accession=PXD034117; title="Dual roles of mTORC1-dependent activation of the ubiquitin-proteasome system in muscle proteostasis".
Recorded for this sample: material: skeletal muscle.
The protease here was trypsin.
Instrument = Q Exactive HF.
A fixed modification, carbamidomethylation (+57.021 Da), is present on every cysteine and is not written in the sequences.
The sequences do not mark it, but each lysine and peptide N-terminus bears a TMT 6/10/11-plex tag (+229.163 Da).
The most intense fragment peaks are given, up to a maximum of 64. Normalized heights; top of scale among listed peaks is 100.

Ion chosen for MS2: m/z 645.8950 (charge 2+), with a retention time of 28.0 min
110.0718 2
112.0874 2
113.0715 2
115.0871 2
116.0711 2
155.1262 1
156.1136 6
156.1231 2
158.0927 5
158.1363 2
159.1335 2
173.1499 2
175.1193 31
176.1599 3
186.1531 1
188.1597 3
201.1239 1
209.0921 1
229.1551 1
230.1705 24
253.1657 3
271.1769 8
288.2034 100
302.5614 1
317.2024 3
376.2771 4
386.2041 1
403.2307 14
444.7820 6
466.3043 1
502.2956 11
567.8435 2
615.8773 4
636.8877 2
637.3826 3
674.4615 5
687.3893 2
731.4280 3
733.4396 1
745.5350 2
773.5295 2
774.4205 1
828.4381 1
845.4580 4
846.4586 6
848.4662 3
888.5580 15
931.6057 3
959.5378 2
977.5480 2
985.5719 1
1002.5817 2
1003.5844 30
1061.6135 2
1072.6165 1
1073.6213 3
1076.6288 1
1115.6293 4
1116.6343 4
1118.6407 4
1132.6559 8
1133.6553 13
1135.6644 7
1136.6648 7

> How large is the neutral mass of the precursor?
1289.775 Da, obtained as 2 × (m/z − 1.00728).

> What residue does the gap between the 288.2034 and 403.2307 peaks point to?
The interval measures 115.0273 and matches aspartate (D), residue mass 115.0269.

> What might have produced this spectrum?
SKVDDLR
Probability: 99%
Other possibilities: none close

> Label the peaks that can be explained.
ion	m/z
y1	175.1193
y2	288.2034
y3	403.2307
b1	317.2024
b2	674.4615
b3	773.5295
b4	888.5580
b4 2+	444.7820
b5	1003.5844
b5 2+	502.2956
y1-NH3	158.0927
y2-NH3	271.1769
y3-NH3	386.2041
b5-H2O	985.5719
a3	745.5350
prec-H2O 2+	636.8877
prec-NH3 2+	637.3826
int KVDD	687.3893
imm R-NH3	112.0874
intact tag	230.1705

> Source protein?
26S proteasome regulatory subunit 4 (Psmc1, P62192), residues 97 to 103.

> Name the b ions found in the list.
b1, b2, b3, b4 and b5.